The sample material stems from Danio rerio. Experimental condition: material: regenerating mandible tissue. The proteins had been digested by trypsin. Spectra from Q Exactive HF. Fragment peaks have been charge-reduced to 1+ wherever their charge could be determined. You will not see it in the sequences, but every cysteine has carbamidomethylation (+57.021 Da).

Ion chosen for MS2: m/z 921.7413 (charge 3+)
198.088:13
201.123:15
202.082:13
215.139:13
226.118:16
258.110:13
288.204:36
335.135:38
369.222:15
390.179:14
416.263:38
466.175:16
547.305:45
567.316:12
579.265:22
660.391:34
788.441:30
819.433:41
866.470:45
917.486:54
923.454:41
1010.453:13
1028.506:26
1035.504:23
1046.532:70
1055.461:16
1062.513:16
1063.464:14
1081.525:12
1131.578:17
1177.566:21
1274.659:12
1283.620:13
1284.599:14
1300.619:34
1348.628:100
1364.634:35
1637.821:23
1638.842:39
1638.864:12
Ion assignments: 288.204 [y2 +LR], 416.263 [y3 +Q], 547.305 [y4 +M], 660.391 [y5 +L], 788.441 [y6 +Q], 917.486 [y7 +E], 1046.532 [y8 +E], 1177.566 [y9 +M], 1348.628 [y11 +GN], 335.135 [b3 +YGN], 466.175 [b4 +M], 579.265 [b5 +L], 1028.506 [y8-H2O], 258.110 [internal EQ]
Hits:
#1 YGNMLNGYQM[Oxidation]QVGNMEEQLMQLR (0.90)
#2 YGNMLNGYQMQVGNM[Oxidation]EEQLMQLR (0.05)
The peaks do not settle the modification site.
Modifications: oxidation on M10
Formula: C115H183N33O38S4
Calculated mass: 2762.2285 Da
Share of listed intensity explained: 50%
Cleavages seen: 12 of 22
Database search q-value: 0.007
Species: Danio rerio
Order not fixed by the main ion series: Y1-N3, N6-V12, G13-N14, L22-R23